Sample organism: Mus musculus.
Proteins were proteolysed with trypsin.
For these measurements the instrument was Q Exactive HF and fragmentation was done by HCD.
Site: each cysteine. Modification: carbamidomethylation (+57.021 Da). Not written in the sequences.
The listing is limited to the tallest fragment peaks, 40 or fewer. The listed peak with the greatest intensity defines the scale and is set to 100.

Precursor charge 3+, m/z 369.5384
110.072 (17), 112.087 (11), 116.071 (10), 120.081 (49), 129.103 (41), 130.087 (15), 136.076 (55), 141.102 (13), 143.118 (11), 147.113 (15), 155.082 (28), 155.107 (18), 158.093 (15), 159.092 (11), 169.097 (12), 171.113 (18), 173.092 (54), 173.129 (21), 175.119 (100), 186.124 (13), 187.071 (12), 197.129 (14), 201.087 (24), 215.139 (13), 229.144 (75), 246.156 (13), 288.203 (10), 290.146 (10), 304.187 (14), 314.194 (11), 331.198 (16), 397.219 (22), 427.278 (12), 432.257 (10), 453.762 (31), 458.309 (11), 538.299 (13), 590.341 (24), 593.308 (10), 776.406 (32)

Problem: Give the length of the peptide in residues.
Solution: Its length is 9 residues.

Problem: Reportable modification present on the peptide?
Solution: Negative.

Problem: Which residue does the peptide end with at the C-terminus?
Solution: Arginine (R)

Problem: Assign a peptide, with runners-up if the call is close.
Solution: {"AELGEYIRR": 0.99}

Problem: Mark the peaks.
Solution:
112.087: imm. R-NH3
136.076: imm. Y
143.118: internal LG-CO
158.093: y1-NH3
171.113: internal LG
173.092: a2
175.119: y1
187.071: internal GE
201.087: b2
304.187: y4^2+
314.194: y2-NH3
397.219: y6^2+
427.278: y3-NH3
453.762: y7^2+
590.341: y4-NH3
776.406: y6-NH3

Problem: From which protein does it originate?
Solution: Cytoplasmic dynein 1 heavy chain 1 (Dync1h1, Q9JHU4), residues 2510 to 2518.

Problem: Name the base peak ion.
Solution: m/z 175.119 is due to y1, that is, the last residue (R), charge 1+.

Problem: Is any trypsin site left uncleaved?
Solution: 1, C-terminal to R8.

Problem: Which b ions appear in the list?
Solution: b2.